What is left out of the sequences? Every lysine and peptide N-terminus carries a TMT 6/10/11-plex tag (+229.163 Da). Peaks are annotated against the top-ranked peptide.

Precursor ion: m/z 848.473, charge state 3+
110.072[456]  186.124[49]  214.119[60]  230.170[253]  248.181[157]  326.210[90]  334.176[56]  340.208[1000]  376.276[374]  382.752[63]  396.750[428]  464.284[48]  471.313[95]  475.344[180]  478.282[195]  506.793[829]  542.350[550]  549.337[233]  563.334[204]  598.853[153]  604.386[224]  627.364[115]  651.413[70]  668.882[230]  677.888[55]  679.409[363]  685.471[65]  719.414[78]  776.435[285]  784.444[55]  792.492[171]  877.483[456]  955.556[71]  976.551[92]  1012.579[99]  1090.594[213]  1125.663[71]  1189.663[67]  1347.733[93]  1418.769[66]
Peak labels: 376.276 y1 | 475.344 y2 | 604.386 y3 | 719.414 y4 | 776.435 y5 | 877.483 y6 | 976.551 y7 | 1090.594 y8 | 1189.663 y9 | 1347.733 y11 | 1418.769 y12 | 471.313 b3 | 542.350 b4 | 679.409 b5 | 340.208 b5^2 | 792.492 b6 | 396.750 b6^2 | 955.556 b7 | 478.282 b7^2 | 1012.579 b8 | 506.793 b8^2 | 1125.663 b9 | 563.334 b9^2 | 598.853 b10^2 | 627.364 b11^2 | 677.888 b12^2 | 784.444 b14^2 | 668.882 b12-H2O^2 | 651.413 a5 | 186.124 internal VN-CO | 214.119 internal VN | 334.176 internal LYG | 110.072 imm. H | 230.170 whole tag
Sequences that fit:
1. AGLAHLYGIAGTVNVTGDEVK, confident
PTMs: only the fixed ones | Intensity explained: 92% | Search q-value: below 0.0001 | Measured neutral mass: 2542.397 Da | Order not fixed by the main ion series: A1-L3

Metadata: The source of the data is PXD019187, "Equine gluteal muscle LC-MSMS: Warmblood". Biological source: Equus caballus. Proteins were cut into peptides with trypsin. Acquired on Q Exactive HF.